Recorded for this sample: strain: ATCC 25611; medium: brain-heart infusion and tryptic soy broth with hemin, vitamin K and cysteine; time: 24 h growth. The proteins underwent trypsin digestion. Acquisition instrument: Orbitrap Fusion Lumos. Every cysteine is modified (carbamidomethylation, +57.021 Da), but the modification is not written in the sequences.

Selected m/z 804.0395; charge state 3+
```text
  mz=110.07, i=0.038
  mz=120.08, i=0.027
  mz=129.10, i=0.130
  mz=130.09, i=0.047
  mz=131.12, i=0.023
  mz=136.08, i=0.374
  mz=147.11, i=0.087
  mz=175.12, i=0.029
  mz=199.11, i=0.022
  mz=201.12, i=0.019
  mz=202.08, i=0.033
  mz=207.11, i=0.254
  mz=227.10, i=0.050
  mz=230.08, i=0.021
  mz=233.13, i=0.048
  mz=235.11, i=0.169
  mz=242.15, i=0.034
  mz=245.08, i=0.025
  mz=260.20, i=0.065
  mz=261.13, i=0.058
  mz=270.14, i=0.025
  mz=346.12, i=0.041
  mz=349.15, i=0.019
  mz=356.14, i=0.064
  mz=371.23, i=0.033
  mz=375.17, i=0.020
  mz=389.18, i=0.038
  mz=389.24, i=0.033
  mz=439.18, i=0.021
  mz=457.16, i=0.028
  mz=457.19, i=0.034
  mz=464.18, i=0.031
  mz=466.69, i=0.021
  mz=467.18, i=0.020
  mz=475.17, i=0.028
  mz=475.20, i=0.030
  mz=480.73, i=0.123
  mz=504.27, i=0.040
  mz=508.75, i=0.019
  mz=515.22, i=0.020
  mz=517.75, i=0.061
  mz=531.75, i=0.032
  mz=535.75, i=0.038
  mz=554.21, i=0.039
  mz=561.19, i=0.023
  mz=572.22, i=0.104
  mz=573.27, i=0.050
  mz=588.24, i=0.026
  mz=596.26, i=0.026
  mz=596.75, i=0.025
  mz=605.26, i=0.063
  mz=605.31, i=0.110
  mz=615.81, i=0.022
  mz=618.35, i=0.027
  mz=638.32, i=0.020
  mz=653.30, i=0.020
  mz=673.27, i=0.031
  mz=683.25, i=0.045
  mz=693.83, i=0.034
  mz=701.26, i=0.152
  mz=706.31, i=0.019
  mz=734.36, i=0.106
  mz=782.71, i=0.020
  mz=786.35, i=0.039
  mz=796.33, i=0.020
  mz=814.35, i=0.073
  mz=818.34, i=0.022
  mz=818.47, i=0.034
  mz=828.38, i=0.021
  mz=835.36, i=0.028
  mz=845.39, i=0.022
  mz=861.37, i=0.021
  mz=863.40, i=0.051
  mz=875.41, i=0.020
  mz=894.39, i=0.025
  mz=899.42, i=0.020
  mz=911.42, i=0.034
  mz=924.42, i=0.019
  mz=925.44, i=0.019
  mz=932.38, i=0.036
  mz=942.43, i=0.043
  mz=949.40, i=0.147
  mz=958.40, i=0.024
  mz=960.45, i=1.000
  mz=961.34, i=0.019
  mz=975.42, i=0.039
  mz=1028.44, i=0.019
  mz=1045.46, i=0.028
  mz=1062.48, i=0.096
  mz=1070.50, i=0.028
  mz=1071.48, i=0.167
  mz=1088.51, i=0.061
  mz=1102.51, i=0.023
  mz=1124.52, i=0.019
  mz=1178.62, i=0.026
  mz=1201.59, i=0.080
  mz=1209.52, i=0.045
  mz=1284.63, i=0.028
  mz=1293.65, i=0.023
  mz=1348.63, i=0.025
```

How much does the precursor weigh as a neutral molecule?
2409.097 Da [(m/z − 1.00728) × 3].

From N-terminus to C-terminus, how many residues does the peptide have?
Residue count: 20.

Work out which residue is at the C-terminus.
Lysine, K.

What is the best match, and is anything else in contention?
* YANDNKENIM[Oxidation]LQPEETDEIK (0.99)

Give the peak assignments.
129.10,y1-H2O
130.09,y1-NH3
136.08,Y immonium
147.11,y1
199.11,int. PE-CO
202.08,int. ND-CO
207.11,a2
227.10,int. PE
230.08,int. ND
233.13,int. IM[Oxidation]-CO
235.11,b2
242.15,int. LQ
245.08,int. DE
260.20,y2
261.13,int. IM[Oxidation]
346.12,int. ETD
349.15,b3
356.14,int. PEE
371.23,y3-H2O
375.17,int. NIM[Oxidation]
389.18,int. M[Oxidation]LQ
389.24,y3
457.19,int. PEET
464.18,b4
466.69,b8-NH3++
475.17,int. EETD
475.20,b8++
480.73,y8++
504.27,y4
531.75,b9++
535.75,y9-H2O++
561.19,b5-NH3
572.22,int. PEETD
596.26,b10-H2O++
596.75,b10-NH3++
605.26,b10++
605.31,y5
653.30,b11-NH3++
701.26,int. PEETDE
706.31,b6
734.36,y6
782.71,parent-CH4SO+++
818.34,b7-NH3
835.36,b7
845.39,y7-H2O
863.40,y7
894.39,b15-H2O++
932.38,b8-NH3
942.43,y8-H2O
949.40,b8
960.45,y8
1045.46,b9-NH3
1062.48,b9
1070.50,y9-H2O
1071.48,y9-NH3
1088.51,y9
1201.59,y10
1209.52,b10
1284.63,y11-CH4SO
1348.63,y11

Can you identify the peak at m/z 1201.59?
The ion at m/z 1201.59 is y10, corresponding to the last 10 residues (LQPEETDEIK), charge 1+.

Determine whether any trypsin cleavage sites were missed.
Missed sites: 1, after K6.

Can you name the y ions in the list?
y1, y2, y3, y4, y5, y6, y7, y8, y9, y10 and y11.

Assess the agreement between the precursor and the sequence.
m/z calculated: 804.0408. Resulting error: -1.6 ppm.